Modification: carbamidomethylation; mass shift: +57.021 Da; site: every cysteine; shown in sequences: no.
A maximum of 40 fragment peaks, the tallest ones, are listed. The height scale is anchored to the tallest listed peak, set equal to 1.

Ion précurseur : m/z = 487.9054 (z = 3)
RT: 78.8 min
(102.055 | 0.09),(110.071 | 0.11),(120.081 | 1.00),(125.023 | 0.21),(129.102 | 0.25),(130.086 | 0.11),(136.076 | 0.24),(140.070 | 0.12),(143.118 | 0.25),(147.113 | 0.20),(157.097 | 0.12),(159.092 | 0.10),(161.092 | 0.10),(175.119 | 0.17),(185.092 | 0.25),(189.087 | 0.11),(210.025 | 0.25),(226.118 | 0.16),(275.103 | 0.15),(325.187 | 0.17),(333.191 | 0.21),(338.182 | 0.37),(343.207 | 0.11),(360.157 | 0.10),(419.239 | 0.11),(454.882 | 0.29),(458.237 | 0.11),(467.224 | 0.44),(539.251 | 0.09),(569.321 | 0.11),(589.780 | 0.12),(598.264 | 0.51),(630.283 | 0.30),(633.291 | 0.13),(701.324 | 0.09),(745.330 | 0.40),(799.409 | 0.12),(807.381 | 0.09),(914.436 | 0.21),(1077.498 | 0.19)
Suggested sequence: VPSTYDTEHVWK
Confidence: 99%
PTMs: none
Elemental formula: C67H96N16O21
Precursor mass error: +0.5 ppm
Bonds covered: 9 of 11
Protein match: LP12049p (Dmel\CG5506, Q9VVM2)
Observed mass: 1460.694 Da
Order not shown by the fragments: T7-E8, H9-V10
Assignments: 102.055 -> imm. E, 110.071 -> imm. H, 129.102 -> y1-18, 130.086 -> y1-17, 136.076 -> imm. Y, 147.113 -> y1, 159.092 -> imm. W, 333.191 -> y2, 454.882 -> y11^3, 467.224 -> internal-TEHV, 539.251 -> y8^2, 569.321 -> y4, 589.780 -> y9^2, 633.291 -> y10^2, 799.409 -> y6, 914.436 -> y7, 1077.498 -> y8

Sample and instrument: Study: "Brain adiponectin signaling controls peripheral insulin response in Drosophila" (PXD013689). Source organism: Drosophila melanogaster. Recorded for this sample: material: whole larvae lysate; extract: anti-Myc immunoprecipitation. The peptides come from proteins digested with trypsin. Tandem mass spectra were obtained on Q Exactive.